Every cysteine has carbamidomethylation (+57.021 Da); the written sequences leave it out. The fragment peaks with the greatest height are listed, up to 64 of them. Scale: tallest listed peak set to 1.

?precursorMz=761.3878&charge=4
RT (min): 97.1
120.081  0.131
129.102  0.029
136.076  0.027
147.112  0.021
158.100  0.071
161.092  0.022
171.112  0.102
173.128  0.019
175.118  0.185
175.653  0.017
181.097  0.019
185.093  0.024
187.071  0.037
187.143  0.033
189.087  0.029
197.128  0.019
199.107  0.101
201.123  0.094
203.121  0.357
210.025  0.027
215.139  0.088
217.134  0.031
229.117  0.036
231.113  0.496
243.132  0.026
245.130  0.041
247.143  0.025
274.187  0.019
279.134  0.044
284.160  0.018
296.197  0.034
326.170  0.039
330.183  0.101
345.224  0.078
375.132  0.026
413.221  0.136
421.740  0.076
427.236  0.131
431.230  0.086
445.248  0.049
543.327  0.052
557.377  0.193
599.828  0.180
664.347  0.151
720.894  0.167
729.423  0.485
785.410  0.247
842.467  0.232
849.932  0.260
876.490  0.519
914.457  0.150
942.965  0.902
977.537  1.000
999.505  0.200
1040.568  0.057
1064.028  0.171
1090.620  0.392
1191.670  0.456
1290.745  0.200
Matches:
#1 TSPTPSVFVELGEEELEAVTARPEAVER (very likely, 90%)
Theoretical neutral mass: 3041.5193 Da
Explained intensity: 31%
Cleavages seen: 11 of 27
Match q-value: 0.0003
Protein: Bcl-2-like protein 13 (Bcl2l13, P59017)
Observed mass: 3041.522 Da
Peaks accounted for:
120.081  0.131 <Imm-F>
129.102  0.029 <?>
136.076  0.027 <?>
147.112  0.021 <?>
158.100  0.071 <?>
161.092  0.022 <a2>
171.112  0.102 <?>
173.128  0.019 <?>
175.118  0.185 <y1>
175.653  0.017 <?>
181.097  0.019 <?>
185.093  0.024 <?>
187.071  0.037 <?>
187.143  0.033 <?>
189.087  0.029 <b2>
197.128  0.019 <?>
199.107  0.101 <?>
201.123  0.094 <?>
203.121  0.357 <?>
210.025  0.027 <?>
215.139  0.088 <?>
217.134  0.031 <?>
229.117  0.036 <?>
231.113  0.496 <?>
243.132  0.026 <?>
245.130  0.041 <?>
247.143  0.025 <?>
274.187  0.019 <?>
279.134  0.044 <?>
284.160  0.018 <internal PSV>
296.197  0.034 <?>
326.170  0.039 <?>
330.183  0.101 <?>
345.224  0.078 <?>
375.132  0.026 <?>
413.221  0.136 <?>
421.740  0.076 <?>
427.236  0.131 <?>
431.230  0.086 <?>
445.248  0.049 <?>
543.327  0.052 <?>
557.377  0.193 <?>
599.828  0.180 <y11(2+)>
664.347  0.151 <y12(2+)>
720.894  0.167 <y13(2+)>
729.423  0.485 <?>
785.410  0.247 <y14(2+)>
842.467  0.232 <?>
849.932  0.260 <y15(2+)>
876.490  0.519 <?>
914.457  0.150 <y16(2+)>
942.965  0.902 <y17(2+)>
977.537  1.000 <?>
999.505  0.200 <y18(2+)>
1040.568  0.057 <?>
1064.028  0.171 <y19(2+)>
1090.620  0.392 <?>
1191.670  0.456 <?>
1290.745  0.200 <?>
Further peaks fit a co-eluting peptide: MVVTLTFGDIVAVR, 2+, precursor 760.93. Ions: b2 = 231.113, y2 = 274.187, b3 = 330.183, y3 = 345.224, b4 = 431.230, y5 = 557.377, y7 = 729.423, y8 = 876.490, y9 = 977.537, y10 = 1090.620, y11 = 1191.670, y12 = 1290.745

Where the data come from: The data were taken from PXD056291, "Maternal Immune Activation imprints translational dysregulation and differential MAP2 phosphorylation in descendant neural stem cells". Taxon: Mus musculus. Experimental condition: material: neural stem cell line from fetal forebrain. Protease: trypsin. Measured on Q Exactive.